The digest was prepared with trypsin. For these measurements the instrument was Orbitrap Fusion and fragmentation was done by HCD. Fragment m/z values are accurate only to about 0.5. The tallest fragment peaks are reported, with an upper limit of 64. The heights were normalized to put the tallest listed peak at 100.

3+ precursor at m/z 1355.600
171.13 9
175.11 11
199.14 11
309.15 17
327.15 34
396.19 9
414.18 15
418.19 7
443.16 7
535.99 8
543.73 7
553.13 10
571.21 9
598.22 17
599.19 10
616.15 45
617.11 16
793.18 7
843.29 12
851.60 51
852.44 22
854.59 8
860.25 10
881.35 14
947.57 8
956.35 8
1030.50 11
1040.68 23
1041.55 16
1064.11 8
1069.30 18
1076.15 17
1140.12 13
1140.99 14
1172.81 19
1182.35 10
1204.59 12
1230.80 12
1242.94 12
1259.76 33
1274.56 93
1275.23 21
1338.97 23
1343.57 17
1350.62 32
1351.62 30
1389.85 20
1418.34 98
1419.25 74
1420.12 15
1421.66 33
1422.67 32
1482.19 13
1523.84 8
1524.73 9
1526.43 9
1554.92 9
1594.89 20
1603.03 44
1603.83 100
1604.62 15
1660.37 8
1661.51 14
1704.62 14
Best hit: DEPTQSSDPGSQPNSEEQAGGEERMENFTTNLNQLAR isolated at M+1 [0.85]
Mods: none | Chemical formula: C163H255N51O69S | Explained intensity: 23% | Cleavages seen: 13 of 36 | Measured neutral mass: 4063.778 Da (M+1 peak)
Fragment annotation:
175.11: y1
1030.50: y9
854.59: y14^2
1040.68: y18^2
1076.15: y19^2
1140.12: y20^2
1204.59: y21^2
1418.34: y25^2
1482.19: y26^2
1603.03: y29^2
1660.37: y30^2
443.16: b4
571.21: b5
860.25: b8
553.13: b5-18
843.29: b8-17